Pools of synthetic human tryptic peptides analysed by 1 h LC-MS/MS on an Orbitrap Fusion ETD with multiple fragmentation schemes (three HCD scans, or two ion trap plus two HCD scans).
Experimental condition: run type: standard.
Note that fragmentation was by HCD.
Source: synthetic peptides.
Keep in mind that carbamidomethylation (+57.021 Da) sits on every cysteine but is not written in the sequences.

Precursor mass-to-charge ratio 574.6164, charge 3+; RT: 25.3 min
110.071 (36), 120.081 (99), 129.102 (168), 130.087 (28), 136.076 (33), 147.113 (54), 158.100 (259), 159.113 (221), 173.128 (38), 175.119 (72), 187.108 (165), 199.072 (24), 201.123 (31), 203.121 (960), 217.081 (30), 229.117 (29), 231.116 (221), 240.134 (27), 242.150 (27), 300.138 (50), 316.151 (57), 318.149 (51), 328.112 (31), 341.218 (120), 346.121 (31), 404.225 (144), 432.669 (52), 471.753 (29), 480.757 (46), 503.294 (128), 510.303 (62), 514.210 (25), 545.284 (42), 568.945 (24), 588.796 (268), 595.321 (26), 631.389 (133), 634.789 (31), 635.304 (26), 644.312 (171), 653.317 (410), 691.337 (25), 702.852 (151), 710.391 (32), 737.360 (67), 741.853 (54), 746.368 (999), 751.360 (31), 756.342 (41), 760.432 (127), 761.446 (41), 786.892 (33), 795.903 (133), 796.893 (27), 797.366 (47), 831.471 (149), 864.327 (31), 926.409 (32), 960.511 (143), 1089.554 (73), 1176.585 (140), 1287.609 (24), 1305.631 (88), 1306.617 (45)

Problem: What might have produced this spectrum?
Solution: MVSVESEEAEKVTQR, 0.99

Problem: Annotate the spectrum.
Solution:
* 175.119 = y(1)
* 404.225 = y(3)
* 503.294 = y(4)
* 631.389 = y(5)
* 760.432 = y(6)
* 831.471 = y(7)
* 960.511 = y(8)
* 480.757 = y(8)^2
* 1089.554 = y(9)
* 545.284 = y(9)^2
* 1176.585 = y(10)
* 588.796 = y(10)^2
* 1305.631 = y(11)
* 653.317 = y(11)^2
* 702.852 = y(12)^2
* 746.368 = y(13)^2
* 795.903 = y(14)^2
* 231.116 = b(2)
* 318.149 = b(3)
* 471.753 = y(8)-18^2
* 1287.609 = y(11)-18
* 644.312 = y(11)-18^2
* 737.360 = y(13)-18^2
* 786.892 = y(14)-18^2
* 300.138 = b(3)-18
* 203.121 = a(2)
* 568.945 = prec-17^3
* 159.113 = internal VS-28
* 173.128 = internal VT-28
* 187.108 = internal VS
* 199.072 = internal ES-18
* 201.123 = internal VT
* 217.081 = internal ES
* 229.117 = internal VE
* 316.151 = internal SVE

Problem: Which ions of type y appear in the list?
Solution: y1, y3, y4, y5, y6, y7, y8, y9, y10, y11, y12, y13 and y14.

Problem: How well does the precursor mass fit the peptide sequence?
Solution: Theoretical m/z = 574.6173, thus error = -1.6 ppm.